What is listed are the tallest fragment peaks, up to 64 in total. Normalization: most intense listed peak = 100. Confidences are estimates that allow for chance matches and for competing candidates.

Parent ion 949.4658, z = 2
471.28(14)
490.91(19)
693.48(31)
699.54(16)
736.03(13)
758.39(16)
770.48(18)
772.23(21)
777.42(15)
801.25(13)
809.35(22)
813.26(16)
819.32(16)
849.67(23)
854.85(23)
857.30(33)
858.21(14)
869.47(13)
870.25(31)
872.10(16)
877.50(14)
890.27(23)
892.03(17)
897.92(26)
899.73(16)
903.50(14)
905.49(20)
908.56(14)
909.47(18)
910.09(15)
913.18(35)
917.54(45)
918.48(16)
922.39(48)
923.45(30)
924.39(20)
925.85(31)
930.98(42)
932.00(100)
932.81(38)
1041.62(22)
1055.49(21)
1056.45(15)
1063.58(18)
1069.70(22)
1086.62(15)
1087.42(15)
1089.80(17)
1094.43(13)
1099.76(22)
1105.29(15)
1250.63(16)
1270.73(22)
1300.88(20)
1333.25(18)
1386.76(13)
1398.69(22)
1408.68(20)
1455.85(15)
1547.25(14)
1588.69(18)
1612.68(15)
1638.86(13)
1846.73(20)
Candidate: NATNVEEAFLTM[Oxidation]ATEIK
Estimated confidence: 90%
Calculated monoisotopic mass: 1896.9139 Da
Mass error: +1.7 ppm
From protein: Uncharacterized protein (KP509_03G089700, A0A8T2V939)
Residues: 154-170
Residues the ladder does not order: N1-A2, T3-V5, T11-A13, T14-E15, I16-K17
Fragment annotation: 758.39 (b7), 809.35 (y7), 857.30 (y15(2+)), 905.49 (y8-NH3), 922.39 (y8), 923.45 (y8 iso1), 1069.70 (y9), 1398.69 (y12), 1408.68 (b13), 1638.86 (b15)

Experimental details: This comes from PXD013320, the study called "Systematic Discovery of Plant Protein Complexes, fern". Sample source (organism): Ceratopteris richardii. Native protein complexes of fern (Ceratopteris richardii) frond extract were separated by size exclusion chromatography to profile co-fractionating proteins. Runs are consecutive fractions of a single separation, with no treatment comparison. The proteins underwent trypsin digestion. The mass spectrometer used for acquisition was Orbitrap Fusion. Expect fragment mass errors of up to 0.5 m/z.